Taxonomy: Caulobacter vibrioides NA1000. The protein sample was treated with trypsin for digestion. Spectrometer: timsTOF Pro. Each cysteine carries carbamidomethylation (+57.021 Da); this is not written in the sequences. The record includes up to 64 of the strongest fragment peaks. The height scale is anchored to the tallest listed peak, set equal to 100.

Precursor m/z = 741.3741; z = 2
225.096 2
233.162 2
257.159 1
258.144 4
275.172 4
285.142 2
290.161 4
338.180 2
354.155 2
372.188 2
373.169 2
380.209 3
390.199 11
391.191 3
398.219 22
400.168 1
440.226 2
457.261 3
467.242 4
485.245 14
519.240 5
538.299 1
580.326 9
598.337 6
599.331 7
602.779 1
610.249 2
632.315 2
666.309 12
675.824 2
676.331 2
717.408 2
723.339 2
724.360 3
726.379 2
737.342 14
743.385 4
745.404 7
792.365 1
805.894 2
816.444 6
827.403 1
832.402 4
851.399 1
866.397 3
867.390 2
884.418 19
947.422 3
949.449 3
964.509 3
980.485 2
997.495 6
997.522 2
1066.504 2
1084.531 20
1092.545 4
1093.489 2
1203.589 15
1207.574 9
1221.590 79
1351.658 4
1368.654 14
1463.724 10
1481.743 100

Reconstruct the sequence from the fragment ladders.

Precursor record: m/z 741.3741 | charge 2+ | neutral mass 1480.734 Da.

y series, read from the C-terminus, beginning at water plus a proton (19.018):
y2 275.172: +256.154 = a gap (could be K + Q, in either order)
y3 390.199: +115.027 = D
y4 519.240: +129.041 = E
y5 666.309: +147.069 = F
y6 737.342: +71.033 = A
y7 884.418: +147.076 = F
y8 997.495: +113.077 = L/I
y9 1084.531: +87.036 = S
y10 1221.590: +137.059 = H
y11 1368.654: +147.064 = F
MH+ - last y ion: 113.09 = L/I

With a proton (1.007) as the starting point, the b ladder from the N-terminus reads:
b 398.219: +397.212 = a gap, not read here
b 485.245: +87.026 = S
b 598.337: +113.092 = L/I
b 745.404: +147.067 = F
b 816.444: +71.040 = A
b 1092.545: +276.101 = a gap (could be E + F, in either order)
b 1207.574: +115.029 = D
From the final b ion to the full peptide (MH+, water subtracted): 256.16 = a gap (could be K + Q, in either order)

The steps fix LFHSLFAFED[256.154 Da], where a mass stands for residues that they leave open. Leu and Ile weigh the same, so both are written L.

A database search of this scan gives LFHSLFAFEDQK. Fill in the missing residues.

QK weighs 256.154, for the gap of 256.154.
The whole peptide comes to 1480.735 Da, against 1480.734 measured.

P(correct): 0.99
Interpreted peaks: precursor at 1481.743; y10 at 1221.590; b3 at 398.219; y9 at 1084.531; y7 at 884.418; y10-18 at 1203.589; y11 at 1368.654; y6 at 737.342; b4 at 485.245; y5 at 666.309; y3 at 390.199; b10 at 1207.574; b5-18 at 580.326; b6 at 745.404; y8 at 997.495; b7 at 816.444; b5 at 598.337; y4 at 519.240; y2-17 at 258.144; b9 at 1092.545; y2 at 275.172; b4-18 at 467.242; b3-18 at 380.209; y7-18 at 866.397; internal-HS at 225.096; y11-17(2+) at 676.331; a6 at 717.408; y11-18(2+) at 675.824; a2 at 233.162; y8-17 at 980.485; y7-17 at 867.390; y9-18 at 1066.504; y3-18 at 372.188; internal-HSL at 338.180; y3-17 at 373.169; y10-17(2+) at 602.779; y2-18 at 257.159